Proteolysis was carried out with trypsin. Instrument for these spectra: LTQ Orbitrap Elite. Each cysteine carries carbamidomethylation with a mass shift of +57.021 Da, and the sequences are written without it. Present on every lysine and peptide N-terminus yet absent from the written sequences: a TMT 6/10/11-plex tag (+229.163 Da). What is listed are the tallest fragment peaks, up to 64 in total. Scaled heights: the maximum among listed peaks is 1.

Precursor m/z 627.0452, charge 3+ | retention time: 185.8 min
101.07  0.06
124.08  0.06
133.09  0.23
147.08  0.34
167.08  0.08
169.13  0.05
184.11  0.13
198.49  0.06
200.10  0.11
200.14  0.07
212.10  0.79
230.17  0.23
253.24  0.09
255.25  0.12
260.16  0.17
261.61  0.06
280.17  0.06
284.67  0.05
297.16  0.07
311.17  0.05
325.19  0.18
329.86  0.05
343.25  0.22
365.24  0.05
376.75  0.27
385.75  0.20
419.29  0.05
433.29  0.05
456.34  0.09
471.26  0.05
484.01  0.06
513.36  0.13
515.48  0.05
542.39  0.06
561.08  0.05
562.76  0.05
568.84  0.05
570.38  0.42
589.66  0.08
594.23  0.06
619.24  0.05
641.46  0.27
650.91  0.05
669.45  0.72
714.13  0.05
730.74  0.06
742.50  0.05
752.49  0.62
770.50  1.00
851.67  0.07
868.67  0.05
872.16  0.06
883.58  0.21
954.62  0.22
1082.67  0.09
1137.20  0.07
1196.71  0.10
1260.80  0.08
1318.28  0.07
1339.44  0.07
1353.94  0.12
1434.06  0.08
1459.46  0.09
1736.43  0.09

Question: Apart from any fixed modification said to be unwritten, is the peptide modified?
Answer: No, there is none to report.

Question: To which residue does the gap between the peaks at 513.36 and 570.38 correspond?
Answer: It works out to 57.02, which fits glycine (G) (residue mass 57.02).

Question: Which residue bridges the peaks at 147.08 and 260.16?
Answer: That is a gap of 113.08, so it matches leucine or isoleucine (L/I) (residue mass 113.08).

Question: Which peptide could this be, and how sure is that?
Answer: LLGGVTIAQGGVLPNIQ
Reliability: 99%
Other candidates: none

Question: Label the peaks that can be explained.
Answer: b6 (770.50), int PN (212.10), b5 (669.45), b6-H2O (752.49), b4 (570.38), y1 (147.08), a5 (641.46), tag ion (230.17), b8 (954.62), b1 (343.25), b7 (883.58), int LPN (325.19), y2 (260.16), int PN-CO (184.11), b3 (513.36), int AQ (200.10), b11 (1196.71), b2 (456.34), a4 (542.39), imm(Q) (101.07), y4 (471.26), a6 (742.50)

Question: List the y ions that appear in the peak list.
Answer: y1, y2 and y4.

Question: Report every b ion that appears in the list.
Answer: b1, b2, b3, b4, b5, b6, b7, b8 and b11.